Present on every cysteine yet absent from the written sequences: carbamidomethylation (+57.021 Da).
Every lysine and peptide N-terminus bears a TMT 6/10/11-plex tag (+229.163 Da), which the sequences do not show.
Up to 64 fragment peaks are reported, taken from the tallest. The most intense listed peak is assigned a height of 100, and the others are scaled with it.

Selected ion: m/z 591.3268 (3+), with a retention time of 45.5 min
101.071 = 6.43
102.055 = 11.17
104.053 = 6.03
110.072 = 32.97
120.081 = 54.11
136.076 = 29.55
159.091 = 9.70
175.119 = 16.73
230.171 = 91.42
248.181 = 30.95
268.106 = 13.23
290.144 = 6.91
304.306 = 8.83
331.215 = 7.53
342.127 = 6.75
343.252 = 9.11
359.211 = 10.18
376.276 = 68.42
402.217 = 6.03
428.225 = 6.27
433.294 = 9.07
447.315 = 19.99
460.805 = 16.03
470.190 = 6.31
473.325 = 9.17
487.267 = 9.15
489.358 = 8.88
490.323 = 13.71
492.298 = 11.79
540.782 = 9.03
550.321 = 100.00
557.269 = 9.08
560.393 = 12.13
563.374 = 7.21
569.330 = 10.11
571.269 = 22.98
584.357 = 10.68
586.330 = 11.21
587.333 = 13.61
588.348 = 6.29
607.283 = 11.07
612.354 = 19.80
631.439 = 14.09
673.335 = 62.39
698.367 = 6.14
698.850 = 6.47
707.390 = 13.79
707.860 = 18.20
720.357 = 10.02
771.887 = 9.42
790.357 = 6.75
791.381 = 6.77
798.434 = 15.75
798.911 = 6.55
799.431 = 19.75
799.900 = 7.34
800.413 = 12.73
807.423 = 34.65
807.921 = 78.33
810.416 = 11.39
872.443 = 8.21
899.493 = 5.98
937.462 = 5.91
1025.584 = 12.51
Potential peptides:
* EQADFAVEALAK and a sodium ion in place of a proton (+21.982 Da), position not fixed by the fragments (prob. 90%)
Neutral mass: 1770.959 Da
Fragment annotation: 376.276 = y1; 447.315 = y2; 560.393 = y3; 631.439 = y4; 550.321 = y8 2+; 707.390 = y11 2+; 359.211 = b1; 487.267 = b2; 673.335 = b4; 698.367 = y11-H2O 2+; 331.215 = a1; 101.071 = immonium Q; 102.055 = immonium E; 120.081 = immonium F; 230.171 = cleaved tag

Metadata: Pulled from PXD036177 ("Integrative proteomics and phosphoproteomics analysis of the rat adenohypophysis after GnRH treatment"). Taxon: Rattus norvegicus. The enzyme used for digestion was trypsin. Instrument: Q Exactive HF, HCD.